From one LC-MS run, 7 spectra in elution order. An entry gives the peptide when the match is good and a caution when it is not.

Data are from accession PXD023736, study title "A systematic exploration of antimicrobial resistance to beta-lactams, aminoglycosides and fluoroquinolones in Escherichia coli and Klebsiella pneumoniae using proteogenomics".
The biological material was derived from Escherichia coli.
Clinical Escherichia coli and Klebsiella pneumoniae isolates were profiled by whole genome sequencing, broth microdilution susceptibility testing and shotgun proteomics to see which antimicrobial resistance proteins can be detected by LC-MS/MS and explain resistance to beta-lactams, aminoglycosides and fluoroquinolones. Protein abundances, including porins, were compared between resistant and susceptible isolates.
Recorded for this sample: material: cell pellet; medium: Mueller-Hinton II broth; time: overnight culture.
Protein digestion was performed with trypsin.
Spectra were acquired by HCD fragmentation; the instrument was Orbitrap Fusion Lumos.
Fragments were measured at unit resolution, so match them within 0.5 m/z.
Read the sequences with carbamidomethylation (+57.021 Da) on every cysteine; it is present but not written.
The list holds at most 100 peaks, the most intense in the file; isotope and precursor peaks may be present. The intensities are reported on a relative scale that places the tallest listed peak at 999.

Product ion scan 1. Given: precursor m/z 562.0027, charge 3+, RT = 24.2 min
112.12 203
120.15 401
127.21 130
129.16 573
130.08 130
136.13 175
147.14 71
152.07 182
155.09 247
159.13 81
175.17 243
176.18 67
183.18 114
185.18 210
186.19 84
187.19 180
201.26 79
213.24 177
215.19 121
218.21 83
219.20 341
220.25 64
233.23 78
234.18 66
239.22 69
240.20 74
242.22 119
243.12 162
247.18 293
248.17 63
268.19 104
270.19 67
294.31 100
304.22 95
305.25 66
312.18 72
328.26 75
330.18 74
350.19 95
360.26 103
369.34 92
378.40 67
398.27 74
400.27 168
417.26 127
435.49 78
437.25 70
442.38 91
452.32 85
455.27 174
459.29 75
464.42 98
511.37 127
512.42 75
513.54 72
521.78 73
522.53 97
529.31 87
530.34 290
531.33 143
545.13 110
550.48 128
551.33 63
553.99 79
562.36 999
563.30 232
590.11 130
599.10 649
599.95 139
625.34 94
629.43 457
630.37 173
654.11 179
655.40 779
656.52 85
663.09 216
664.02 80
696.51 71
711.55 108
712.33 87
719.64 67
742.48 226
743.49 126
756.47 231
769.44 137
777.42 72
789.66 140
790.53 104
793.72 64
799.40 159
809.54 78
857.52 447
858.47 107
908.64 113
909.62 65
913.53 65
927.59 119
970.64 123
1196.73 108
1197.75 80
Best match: VFIKPGN[+0.9840]GKIVINQR - 0.99
Theoretical neutral mass: 1682.9832 Da
Peaks accounted for: 120.15: imm. F, 175.17: y(1), 219.20: a(2), 247.18: b(2), 360.26: b(3), 417.26: y(3), 464.42: y(8)++, 521.78: y(9)++, 530.34: y(4), 550.48: y(10)++, 599.10: y(11)++, 629.43: y(5), 630.37: y(5) isotope, 663.09: y(12)++, 719.64: y(13)++, 742.48: y(6), 743.49: y(6) isotope, 927.59: y(8), 1196.73: y(11), 1197.75: y(11) isotope

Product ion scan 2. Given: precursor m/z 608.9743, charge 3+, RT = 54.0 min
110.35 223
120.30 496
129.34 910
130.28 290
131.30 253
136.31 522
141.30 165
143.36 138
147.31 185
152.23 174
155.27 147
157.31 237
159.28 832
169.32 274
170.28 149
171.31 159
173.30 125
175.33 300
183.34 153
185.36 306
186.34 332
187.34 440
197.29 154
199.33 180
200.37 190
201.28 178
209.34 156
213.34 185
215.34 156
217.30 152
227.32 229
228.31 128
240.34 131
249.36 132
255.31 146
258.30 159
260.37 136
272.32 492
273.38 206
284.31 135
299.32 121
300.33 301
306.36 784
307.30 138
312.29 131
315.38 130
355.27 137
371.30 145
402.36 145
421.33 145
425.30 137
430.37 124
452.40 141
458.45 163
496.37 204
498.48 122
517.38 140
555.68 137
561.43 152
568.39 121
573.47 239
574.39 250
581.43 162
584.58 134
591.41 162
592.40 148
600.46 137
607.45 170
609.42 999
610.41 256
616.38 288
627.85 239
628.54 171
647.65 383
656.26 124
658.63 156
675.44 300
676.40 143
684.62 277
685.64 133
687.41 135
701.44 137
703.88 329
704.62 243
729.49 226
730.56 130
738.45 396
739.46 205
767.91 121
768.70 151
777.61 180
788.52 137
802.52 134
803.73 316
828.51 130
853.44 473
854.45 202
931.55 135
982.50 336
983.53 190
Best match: SALWLSGKEN[+0.9840]GLFDMR - 0.98
Theoretical neutral mass: 1823.8876 Da
Peaks accounted for: 120.30: imm. F, 159.28: imm. W, 175.33: y(1), 272.32: b(3), 306.36: y(2), 421.33: y(3), 458.45: b(4), 568.39: y(4), 584.58: y(10)++, 627.85: y(11)++, 658.63: b(6), 684.62: y(12)++, 738.45: y(6), 739.46: y(6) isotope, 777.61: y(13)++, 853.44: y(7), 854.45: y(7) isotope, 982.50: y(8), 983.53: y(8) isotope

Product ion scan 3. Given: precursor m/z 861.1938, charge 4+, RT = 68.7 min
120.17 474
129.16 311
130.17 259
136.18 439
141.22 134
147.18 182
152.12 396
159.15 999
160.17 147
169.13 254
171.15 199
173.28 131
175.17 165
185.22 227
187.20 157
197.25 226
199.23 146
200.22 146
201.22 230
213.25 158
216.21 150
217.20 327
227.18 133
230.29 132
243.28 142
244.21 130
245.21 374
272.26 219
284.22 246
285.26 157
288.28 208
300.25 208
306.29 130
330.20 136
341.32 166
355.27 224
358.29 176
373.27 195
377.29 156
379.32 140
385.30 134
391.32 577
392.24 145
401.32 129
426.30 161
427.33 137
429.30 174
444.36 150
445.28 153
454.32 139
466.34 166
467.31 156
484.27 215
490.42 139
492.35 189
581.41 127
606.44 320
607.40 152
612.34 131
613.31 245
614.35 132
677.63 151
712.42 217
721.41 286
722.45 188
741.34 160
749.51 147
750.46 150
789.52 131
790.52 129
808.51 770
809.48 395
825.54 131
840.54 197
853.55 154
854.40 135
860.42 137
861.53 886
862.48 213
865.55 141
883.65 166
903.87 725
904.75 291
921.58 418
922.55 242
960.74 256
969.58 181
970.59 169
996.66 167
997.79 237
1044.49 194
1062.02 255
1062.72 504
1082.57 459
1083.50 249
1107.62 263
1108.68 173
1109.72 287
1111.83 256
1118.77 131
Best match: ASFALQGAHLLSWKPAGEEEVLWLSN[+0.9840]NTPFK - 0.55; ASFALQGAHLLSWKPAGEEEVLWLSNN[+0.9840]TPFK - 0.40
Peaks accounted for for the first candidate: 120.17: imm. F, 129.16: y(1)-H2O, 147.18: y(1), 306.29: b(3), 373.27: y(3)-H2O, 377.29: b(4), 391.32: y(3), 392.24: y(3) isotope, 490.42: b(5), 492.35: y(4), 606.44: y(5), 607.40: y(5) isotope, 721.41: y(6), 808.51: y(7), 809.48: y(7) isotope, 865.55: b(9)-H2O, 921.58: y(8), 922.55: y(8) isotope, 996.66: b(10), 997.79: b(19)++, 1062.02: b(20)++, 1107.62: y(9), 1108.68: y(9) isotope, 1109.72: b(11), 1111.83: b(21)++

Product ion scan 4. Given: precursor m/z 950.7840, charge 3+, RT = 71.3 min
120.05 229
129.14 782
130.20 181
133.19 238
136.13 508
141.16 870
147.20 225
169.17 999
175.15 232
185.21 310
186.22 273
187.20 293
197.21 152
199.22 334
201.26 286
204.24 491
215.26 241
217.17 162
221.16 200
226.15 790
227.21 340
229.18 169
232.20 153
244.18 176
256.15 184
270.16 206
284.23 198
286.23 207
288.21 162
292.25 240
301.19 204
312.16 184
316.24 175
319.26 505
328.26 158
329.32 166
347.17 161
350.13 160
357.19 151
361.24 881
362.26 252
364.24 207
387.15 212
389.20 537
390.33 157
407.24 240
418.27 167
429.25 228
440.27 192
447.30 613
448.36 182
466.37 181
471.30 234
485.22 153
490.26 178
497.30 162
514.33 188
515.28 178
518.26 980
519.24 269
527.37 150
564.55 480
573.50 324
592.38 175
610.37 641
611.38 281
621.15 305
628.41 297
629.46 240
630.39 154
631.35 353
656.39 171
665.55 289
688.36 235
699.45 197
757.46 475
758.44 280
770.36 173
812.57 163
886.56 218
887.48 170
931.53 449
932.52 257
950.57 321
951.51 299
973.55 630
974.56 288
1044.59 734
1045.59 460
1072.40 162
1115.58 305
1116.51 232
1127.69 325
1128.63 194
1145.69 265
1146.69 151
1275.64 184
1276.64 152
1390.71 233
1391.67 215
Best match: [+26.0157]-AAGYELGKDITLAMDCAASEFYKDGK - 0.90
Theoretical neutral mass: 2849.3252 Da
Peaks accounted for: 120.05: imm. F, 129.14: y(1)-H2O, 136.13: imm. Y, 141.16: a(2), 147.20: y(1), 169.17: b(2), 187.20: y(2)-NH3, 204.24: y(2), 226.15: b(3), 301.19: y(3)-H2O, 319.26: y(3), 389.20: b(4), 390.33: b(4) isotope, 447.30: y(4), 448.36: y(4) isotope, 466.37: b(9)++, 490.26: a(5), 518.26: b(5), 519.24: b(5) isotope, 573.50: b(11)++, 592.38: y(5)-H2O, 610.37: y(5), 611.38: y(5) isotope, 631.35: b(6), 656.39: b(13)-H2O++, 665.55: b(13)++, 688.36: b(7), 757.46: y(6), 758.44: y(6) isotope, 886.56: y(7), 931.53: b(9), 932.52: b(9) isotope, 973.55: y(8), 974.56: y(8) isotope, 1044.59: y(9) or b(10), 1115.58: y(10), 1116.51: y(10) isotope, 1145.69: b(11), 1146.69: b(11) isotope, 1275.64: y(11), 1276.64: y(11) isotope, 1390.71: y(12), 1391.67: y(12) isotope

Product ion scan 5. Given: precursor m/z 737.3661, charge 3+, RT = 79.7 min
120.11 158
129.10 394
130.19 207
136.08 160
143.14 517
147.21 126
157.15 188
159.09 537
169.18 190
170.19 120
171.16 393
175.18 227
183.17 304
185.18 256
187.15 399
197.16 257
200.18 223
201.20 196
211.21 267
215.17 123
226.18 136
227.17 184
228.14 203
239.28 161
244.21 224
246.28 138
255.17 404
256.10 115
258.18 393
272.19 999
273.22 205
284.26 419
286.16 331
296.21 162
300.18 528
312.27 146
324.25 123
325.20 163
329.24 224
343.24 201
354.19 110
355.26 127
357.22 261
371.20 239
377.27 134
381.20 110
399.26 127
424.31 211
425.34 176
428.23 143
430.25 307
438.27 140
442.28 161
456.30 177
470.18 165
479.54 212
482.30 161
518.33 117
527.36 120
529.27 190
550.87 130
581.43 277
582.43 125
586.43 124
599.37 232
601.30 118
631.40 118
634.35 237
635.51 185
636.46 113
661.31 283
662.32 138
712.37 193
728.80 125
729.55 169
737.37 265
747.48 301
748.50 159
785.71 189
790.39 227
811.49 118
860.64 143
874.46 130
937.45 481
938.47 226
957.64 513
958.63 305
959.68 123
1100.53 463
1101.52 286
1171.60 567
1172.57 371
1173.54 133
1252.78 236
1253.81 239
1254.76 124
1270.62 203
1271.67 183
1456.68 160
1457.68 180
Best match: GLLAEGVLGEVAYFESHFDR selected as M+1 - 0.80; anything else - 0.20
Peaks accounted for: 120.11: imm. F, 136.08: imm. Y, 143.14: a(2), 157.15: y(1)-H2O, 171.16: b(2), 175.18: y(1), 272.19: y(2)-H2O, 284.26: b(3), 355.26: b(4), 456.30: a(5), 586.43: y(9)++, 661.31: y(5), 662.32: y(5) isotope, 728.80: y(12)++, 785.71: y(13)++, 790.39: y(6), 937.45: y(7), 938.47: y(7) isotope, 1100.53: y(8), 1101.52: y(8) isotope, 1171.60: y(9), 1172.57: y(9) isotope, 1270.62: y(10), 1271.67: y(10) isotope, 1456.68: y(12), 1457.68: y(12) isotope

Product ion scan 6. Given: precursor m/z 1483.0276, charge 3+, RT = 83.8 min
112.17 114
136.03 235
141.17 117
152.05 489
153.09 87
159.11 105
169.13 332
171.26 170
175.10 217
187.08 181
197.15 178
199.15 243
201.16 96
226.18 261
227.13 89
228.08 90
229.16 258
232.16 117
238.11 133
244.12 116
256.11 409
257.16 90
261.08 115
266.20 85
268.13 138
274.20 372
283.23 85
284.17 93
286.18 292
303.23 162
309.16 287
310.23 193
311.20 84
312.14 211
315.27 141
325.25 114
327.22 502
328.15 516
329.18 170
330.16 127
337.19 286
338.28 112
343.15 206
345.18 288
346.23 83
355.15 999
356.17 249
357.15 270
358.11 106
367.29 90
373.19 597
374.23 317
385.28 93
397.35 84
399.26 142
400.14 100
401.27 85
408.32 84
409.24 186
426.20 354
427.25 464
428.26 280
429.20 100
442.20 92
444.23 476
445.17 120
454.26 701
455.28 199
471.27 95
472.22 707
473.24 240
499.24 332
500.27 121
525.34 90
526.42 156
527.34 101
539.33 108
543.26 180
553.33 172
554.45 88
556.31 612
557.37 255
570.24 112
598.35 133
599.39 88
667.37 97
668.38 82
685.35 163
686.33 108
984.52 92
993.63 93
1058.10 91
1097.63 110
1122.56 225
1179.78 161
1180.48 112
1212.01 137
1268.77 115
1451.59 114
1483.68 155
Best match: EGSVVVPVCAAVEADIAELDDEERDEFM[+15.9949]QELGLEEPGLNR selected as M+1 - 0.80; anything else - 0.20
Peaks accounted for: 159.11: a(2), 169.13: b(2)-H2O, 175.10: y(1), 187.08: b(2), 256.11: b(3)-H2O, 274.20: b(3), 355.15: b(4)-H2O, 356.17: b(4)-H2O isotope, 373.19: b(4), 442.20: y(4)-NH3, 454.26: b(5)-H2O, 455.28: b(5)-H2O isotope, 472.22: b(5), 473.24: b(5) isotope, 539.33: y(5)-NH3, 553.33: b(6)-H2O, 556.31: y(5), 557.37: y(5) isotope, 667.37: y(6)-H2O, 685.35: y(6), 984.52: y(9), 1097.63: y(10)

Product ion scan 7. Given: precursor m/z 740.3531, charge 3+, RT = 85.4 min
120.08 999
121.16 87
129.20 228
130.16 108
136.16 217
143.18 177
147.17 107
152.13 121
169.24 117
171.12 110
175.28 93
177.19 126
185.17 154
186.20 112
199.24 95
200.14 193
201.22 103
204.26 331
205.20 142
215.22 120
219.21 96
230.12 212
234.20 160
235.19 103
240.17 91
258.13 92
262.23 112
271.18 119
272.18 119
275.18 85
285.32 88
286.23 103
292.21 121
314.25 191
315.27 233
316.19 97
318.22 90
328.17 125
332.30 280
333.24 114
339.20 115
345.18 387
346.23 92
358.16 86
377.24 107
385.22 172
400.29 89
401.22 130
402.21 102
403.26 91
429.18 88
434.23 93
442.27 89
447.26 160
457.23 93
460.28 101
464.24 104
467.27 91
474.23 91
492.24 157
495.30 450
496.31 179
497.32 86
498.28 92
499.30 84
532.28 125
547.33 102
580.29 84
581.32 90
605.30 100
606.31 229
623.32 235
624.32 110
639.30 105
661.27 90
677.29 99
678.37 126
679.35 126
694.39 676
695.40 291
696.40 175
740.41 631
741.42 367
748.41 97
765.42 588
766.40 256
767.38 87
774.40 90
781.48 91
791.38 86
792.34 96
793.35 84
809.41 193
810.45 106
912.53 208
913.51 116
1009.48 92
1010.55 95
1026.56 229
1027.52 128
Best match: N[+0.9840]NDFFGLVDGLNFAAQYQGK - 0.70; NN[+0.9840]DFFGLVDGLNFAAQYQGK - 0.30
Peaks accounted for for the first candidate: 120.08: imm. F, 129.20: y(1)-H2O, 136.16: imm. Y, 147.17: y(1), 204.26: y(2), 230.12: b(2), 314.25: y(3)-H2O, 328.17: b(3)-NH3, 332.30: y(3), 345.18: b(3), 474.23: b(4)-H2O, 492.24: b(4), 495.30: y(4), 496.31: y(4) isotope, 606.31: y(5)-NH3, 623.32: y(5), 624.32: y(5) isotope, 639.30: b(5), 694.39: y(6), 695.40: y(6) isotope, 748.41: y(7)-NH3, 765.42: y(7), 766.40: y(7) isotope, 791.38: b(7)-H2O or y(15)++, 792.34: b(7)-NH3, 809.41: b(7), 810.45: b(7) isotope, 912.53: y(8), 913.51: y(8) isotope, 1009.48: y(9)-NH3, 1026.56: y(9), 1027.52: y(9) isotope